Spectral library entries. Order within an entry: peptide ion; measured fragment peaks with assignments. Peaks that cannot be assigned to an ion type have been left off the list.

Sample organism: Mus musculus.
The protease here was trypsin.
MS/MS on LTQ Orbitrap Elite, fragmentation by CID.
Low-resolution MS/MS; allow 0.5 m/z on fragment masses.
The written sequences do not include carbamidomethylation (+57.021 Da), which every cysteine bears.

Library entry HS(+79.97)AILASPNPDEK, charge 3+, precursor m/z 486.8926
276.06 200 y2
350.23 375 y6++
380.71 309 b7++ or b8-H3PO4++
393.82 118 y7++
420.35 238 b8-H2O++ or y8-H2O++
454.11 999 precursor-H3PO4+++
489.26 47 b4
583.40 682 b11-H2O++
602.26 174 y5 or b5
673.32 63 b6
699.34 181 y6
700.37 74 y6 isotope
760.32 93 b7
761.39 47 b7 isotope
786.34 37 y7
Est. probability: 95%